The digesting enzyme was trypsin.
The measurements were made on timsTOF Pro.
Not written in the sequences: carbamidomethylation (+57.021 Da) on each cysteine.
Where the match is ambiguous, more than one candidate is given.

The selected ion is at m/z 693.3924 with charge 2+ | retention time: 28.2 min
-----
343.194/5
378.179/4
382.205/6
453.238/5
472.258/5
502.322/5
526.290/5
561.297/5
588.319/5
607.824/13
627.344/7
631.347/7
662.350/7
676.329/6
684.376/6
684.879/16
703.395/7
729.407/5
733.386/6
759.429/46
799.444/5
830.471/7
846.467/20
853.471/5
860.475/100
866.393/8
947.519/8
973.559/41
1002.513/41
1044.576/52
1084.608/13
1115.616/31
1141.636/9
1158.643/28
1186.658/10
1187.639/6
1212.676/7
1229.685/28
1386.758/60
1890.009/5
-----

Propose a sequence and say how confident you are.
GVAGQLTGAELELK 99%

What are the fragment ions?
y4 = 502.322; b6 = 526.290; b7 = 627.344; b8 = 684.376; precursor-NH3 2+ = 684.879; y7 = 759.429; y8 = 860.475; y9 = 973.559; y10-NH3 = 1084.608; y11 = 1158.643; y12 = 1229.685
Probably co-isolated: SIAAPTITASLDAR (2+), giving y5 = 561.297; y7 = 733.386; y8 = 846.467; y9 = 947.519; y10 = 1044.576; y11 = 1115.616